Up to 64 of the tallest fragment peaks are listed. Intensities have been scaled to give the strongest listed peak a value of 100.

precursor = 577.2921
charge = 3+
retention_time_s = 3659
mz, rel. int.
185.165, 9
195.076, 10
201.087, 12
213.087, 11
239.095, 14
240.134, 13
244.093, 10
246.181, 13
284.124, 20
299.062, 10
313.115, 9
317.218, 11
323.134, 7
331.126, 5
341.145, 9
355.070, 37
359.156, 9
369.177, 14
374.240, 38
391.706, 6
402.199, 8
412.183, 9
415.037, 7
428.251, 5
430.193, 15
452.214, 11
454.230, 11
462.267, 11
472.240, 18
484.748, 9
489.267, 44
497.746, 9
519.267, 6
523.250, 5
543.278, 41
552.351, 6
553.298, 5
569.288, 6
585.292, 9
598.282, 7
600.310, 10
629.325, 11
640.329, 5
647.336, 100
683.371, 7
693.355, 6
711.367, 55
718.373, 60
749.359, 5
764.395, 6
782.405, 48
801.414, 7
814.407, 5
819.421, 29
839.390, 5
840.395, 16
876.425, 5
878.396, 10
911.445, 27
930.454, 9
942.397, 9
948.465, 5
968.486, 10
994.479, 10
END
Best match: DDKIAPAAETAASN[+0.9840]GAVK
How sure: 99%
Calculated monoisotopic mass: 1728.8530 Da
Explained intensity: 68%
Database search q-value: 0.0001
Protein match: Phosphate-binding protein (CT0895, Q8KDZ9)
Position in protein: 169-186
Species: Chlorobaculum tepidum
Observed mass: 1728.854 Da
Order not shown by the fragments: D1-K3, A12-S13, V17-K18
Peaks accounted for: 201.087 [AE internal], 240.134 [APA internal], 244.093 [N[+0.9840]GA internal], 246.181 [y_2], 317.218 [y_3], 331.126 [ASN[+0.9840]G internal], 341.145 [b_3-18], 359.156 [b_3], 369.177 [PAAE internal], 374.240 [y_4], 391.706 [b_8(2+)], 428.251 [DKIA internal], 454.230 [b_4-18], 472.240 [b_4], 489.267 [y_5], 497.746 [b_10-18(2+)], 543.278 [b_5], 585.292 [y_13-18(2+)], 629.325 [y_7-18], 640.329 [b_6], 647.336 [y_7], 683.371 [a_7], 693.355 [b_7-18], 711.367 [b_7], 718.373 [y_8], 764.395 [b_8-18], 782.405 [b_8], 801.414 [y_9-18], 819.421 [y_9], 911.445 [b_9], 930.454 [y_10-18], 948.465 [y_10], 994.479 [b_10-18]

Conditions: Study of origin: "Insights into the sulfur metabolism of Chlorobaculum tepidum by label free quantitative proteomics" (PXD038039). Origin (species): Chlorobaculum tepidum TLS. Sample details: material: whole cell lysate; time: 20 hours post incubation. Peptides were generated by digestion with trypsin. Acquired with HCD fragmentation.